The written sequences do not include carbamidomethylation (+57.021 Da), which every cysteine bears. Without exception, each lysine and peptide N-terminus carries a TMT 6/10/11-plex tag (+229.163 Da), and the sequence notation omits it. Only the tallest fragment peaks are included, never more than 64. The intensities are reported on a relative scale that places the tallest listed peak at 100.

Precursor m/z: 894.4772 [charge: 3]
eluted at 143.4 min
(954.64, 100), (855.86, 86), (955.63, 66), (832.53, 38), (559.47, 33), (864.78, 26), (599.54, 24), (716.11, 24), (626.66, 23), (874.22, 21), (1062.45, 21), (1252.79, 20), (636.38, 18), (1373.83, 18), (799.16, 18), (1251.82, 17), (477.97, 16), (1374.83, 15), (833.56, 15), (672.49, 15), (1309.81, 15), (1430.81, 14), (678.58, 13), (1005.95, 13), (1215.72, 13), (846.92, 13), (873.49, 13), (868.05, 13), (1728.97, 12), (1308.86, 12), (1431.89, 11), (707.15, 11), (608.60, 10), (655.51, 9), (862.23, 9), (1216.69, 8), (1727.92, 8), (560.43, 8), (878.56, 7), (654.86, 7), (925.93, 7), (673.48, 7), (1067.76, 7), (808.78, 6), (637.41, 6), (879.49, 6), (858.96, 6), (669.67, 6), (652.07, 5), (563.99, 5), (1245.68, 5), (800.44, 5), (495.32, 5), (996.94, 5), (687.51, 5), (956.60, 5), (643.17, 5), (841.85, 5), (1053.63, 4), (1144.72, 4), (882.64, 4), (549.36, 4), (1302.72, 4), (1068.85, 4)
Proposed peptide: MTSSPVGPGTASAGPSLPGGALPTSVR
Match confidence: 99%
Molecular formula: C112[13C]4H194N31[15N]O38S; Calculated mass: 2680.4057 Da; Intensity explained: 76%; Bonds covered: 13 of 26; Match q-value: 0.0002; Protein: Nuclear receptor coactivator 6 (NCOA6, Q14686); Taxon: Homo sapiens; Residues the ladder does not order: M1-S3, P5-V6, G7-T10, P15-S16, P18-G19, G20-A21, P23-R27
Matched peaks: 954.64 y10 | 855.86 b17-H2O++ | 955.63 y10 isotope | 832.53 b6 | 559.47 y5 | 864.78 b17++ | 716.11 b14++ | 626.66 y13++ | 1062.45 b22++ | 636.38 b4 | 1373.83 b13 | 799.16 b16-H2O++ | 1251.82 y13 | 477.97 y10++ | 1374.83 b13 isotope | 833.56 b6 isotope | 672.49 y6 | 1430.81 b14 | 678.58 b13-H2O++ | 1005.95 b21++ | 1215.72 b11 | 1308.86 y14 | 1431.89 b14 isotope | 707.15 b14-H2O++ | 608.60 b11++ | 1216.69 b11 isotope | 1727.92 b17 | 560.43 y5 isotope | 654.86 y14++ | 673.48 y6 isotope | 1067.76 y11 | 637.41 b4 isotope | 800.44 y8 | 687.51 b13++ | 1144.72 b10 | 549.36 b3 | 1302.72 b12 | 1068.85 y11 isotope

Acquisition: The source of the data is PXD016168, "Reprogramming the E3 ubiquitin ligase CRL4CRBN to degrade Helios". Sample origin: Homo sapiens. Experimental condition: run type: fraction series; strain: Jurkat; material: cells; health: T-cell acute lymphoblastic leukemia cell line; time: 4 hours; tmt channels: vehicle (DMSO) x3, ALV1 1 µM, ALV2 1 µM; fraction: 20. The digesting enzyme was trypsin. The measurements used Orbitrap Fusion Lumos as the mass spectrometer and CID for fragmentation. Fragment masses are of low resolution, good to about 0.5 m/z.